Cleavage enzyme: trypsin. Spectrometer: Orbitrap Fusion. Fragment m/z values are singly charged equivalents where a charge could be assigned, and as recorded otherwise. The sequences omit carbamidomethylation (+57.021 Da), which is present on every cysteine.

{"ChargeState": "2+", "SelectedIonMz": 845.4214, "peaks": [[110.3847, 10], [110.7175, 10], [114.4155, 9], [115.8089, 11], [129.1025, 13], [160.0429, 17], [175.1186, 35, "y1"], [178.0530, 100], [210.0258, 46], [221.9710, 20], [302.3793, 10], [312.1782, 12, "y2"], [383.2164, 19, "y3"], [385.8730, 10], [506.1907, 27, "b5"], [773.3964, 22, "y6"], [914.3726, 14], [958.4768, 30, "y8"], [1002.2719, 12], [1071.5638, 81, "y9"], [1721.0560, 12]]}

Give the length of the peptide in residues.
It has 15 residues.

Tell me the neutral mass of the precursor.
First m/z − 1.00728, then × 2: 1688.828 Da.

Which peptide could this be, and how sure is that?
ASEM(ox)AILNANYIAHR (confidence 0.99)

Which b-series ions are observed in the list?
b5.